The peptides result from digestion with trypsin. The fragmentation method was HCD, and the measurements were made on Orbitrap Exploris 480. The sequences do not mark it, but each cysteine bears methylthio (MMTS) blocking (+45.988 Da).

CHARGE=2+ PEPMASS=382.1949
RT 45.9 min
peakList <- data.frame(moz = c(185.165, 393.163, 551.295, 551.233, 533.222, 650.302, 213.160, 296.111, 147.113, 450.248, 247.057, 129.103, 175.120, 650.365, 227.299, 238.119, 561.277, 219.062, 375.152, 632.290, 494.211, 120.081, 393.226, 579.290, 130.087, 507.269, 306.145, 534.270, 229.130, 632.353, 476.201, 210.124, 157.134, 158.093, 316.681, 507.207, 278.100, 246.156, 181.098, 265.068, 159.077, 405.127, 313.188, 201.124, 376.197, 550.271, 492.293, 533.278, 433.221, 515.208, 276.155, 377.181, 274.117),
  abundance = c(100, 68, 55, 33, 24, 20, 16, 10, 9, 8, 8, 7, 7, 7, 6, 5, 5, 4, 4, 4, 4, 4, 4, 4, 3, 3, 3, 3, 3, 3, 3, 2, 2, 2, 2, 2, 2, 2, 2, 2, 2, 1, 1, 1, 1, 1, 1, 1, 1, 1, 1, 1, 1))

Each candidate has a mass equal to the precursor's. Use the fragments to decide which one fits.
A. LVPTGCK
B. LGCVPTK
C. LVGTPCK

C = LVGTPCK.

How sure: confident
Assigned peaks: y1 at 147.113; y2 at 296.111; y3 at 393.163; y4 at 494.211; y5 at 551.233; y6 at 650.302; b2 at 213.160; y1-H2O at 129.103; y1-NH3 at 130.087; y2-H2O at 278.100; y3-H2O at 375.152; y4-H2O at 476.201; y5-H2O at 533.222; y6-H2O at 632.290; a2 at 185.165; internal-GT at 159.077; internal-PC-CO at 219.062; internal-PC at 247.057; internal-GTPC at 405.127